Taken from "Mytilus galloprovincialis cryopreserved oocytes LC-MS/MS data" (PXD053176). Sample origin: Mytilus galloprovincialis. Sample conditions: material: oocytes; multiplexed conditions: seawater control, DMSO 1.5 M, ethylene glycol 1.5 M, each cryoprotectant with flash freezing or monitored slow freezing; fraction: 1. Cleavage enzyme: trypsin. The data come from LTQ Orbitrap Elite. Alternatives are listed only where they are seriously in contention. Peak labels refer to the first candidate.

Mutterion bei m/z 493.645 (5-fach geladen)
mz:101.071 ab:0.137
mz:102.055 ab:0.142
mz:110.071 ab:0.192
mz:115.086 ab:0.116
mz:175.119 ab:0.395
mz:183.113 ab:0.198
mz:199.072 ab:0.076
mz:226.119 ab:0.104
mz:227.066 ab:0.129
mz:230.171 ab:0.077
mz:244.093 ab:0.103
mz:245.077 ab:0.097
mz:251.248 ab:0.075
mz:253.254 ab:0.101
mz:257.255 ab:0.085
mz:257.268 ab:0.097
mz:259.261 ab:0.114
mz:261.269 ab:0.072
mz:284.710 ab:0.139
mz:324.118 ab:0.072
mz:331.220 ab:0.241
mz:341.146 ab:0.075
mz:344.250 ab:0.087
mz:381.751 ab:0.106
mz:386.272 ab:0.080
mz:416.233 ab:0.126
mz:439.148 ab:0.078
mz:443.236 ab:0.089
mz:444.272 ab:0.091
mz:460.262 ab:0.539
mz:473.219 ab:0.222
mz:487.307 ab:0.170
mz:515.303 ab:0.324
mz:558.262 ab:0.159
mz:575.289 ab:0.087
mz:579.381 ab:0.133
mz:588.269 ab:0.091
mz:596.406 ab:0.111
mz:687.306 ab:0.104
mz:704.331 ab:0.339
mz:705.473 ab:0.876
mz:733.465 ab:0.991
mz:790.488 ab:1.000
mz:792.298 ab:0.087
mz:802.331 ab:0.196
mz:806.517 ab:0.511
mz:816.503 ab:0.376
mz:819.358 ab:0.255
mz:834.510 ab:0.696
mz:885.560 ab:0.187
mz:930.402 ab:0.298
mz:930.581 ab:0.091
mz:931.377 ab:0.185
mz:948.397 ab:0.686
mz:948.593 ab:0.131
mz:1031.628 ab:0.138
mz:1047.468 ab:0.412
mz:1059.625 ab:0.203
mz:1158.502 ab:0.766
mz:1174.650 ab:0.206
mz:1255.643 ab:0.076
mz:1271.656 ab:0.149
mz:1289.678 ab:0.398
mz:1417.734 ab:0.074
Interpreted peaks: imm. Q (101.07) | imm. E (102.06) | imm. H (110.07) | y1 (175.12) | int(PQ) (226.12) | int(ED-18) (227.07) | cleaved tag (230.17) | int(QD) (244.09) | int(ED) (245.08) | y2 (331.22) | int(PQD) (341.15) | b1 (386.27) | y3-17 (443.24) | y3 (460.26) | y4-17 (558.26) | y4 (575.29) | b3-17 (579.38) | y9^2+ (588.27) | b3 (596.41) | y5-17 (687.31) | y5 (704.33) | a4 (705.47) | b4 (733.47) | y6-17 (802.33) | a5 (806.52) | b5-18 (816.50) | y6 (819.36) | b5 (834.51) | y7-17 (931.38) | y7 (948.40) | a7 (1031.63) | y8 (1047.47) | b7 (1059.63) | y9-17 (1158.50) | b8 (1174.65) | b9-18 (1271.66) | b9 (1289.68) | b10 (1417.73)
Match: (+229.16)-RPIHTPQDDQVEDEDERR
ID confidence: 99%
Calculated monoisotopic mass: 2463.1941 Da; Intensity explained: 71%; Bond coverage: 15 of 17; Residues whose order the peaks leave open: P2-I3, P6-Q7